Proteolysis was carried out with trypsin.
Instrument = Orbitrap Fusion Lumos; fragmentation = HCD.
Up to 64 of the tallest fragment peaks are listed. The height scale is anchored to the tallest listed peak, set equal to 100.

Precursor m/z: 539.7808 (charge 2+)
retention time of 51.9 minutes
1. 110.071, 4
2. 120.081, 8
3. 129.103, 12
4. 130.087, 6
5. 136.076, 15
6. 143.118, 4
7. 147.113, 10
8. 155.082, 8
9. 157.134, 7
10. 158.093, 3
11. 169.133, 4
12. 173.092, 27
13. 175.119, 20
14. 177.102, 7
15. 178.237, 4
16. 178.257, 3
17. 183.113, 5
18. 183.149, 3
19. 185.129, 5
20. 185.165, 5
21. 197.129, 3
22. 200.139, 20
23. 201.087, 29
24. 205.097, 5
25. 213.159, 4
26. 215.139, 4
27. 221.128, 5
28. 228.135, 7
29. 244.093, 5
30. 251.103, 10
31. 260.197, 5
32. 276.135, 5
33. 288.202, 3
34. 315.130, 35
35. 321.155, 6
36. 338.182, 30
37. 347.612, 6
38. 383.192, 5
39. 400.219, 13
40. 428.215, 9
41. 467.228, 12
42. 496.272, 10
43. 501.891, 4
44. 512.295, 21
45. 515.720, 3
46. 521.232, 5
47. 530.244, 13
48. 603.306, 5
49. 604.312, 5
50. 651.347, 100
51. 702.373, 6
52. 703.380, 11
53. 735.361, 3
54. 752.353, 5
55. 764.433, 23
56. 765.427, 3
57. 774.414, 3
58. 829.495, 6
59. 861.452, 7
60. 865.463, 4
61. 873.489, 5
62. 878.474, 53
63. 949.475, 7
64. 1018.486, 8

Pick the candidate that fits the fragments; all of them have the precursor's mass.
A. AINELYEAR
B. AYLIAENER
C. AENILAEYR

AENILAEYR, option C. Looking at matched b and y ions, we get 4 for A, 1 for B and 9 for C.

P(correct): 0.99
Identified fragments: 175.119 = y1; 338.182 = y2; 467.228 = y3; 651.347 = y5; 764.433 = y6; 878.474 = y7; 201.087 = b2; 315.130 = b3; 428.215 = b4; 158.093 = y1-17; 321.155 = y2-17; 521.232 = y4-17; 861.452 = y7-17; 173.092 = a2; 400.219 = a4; 157.134 = int. LA-28; 185.129 = int. LA; 200.139 = int. NI-28; 228.135 = int. NI; 244.093 = int. EN; 136.076 = Y immonium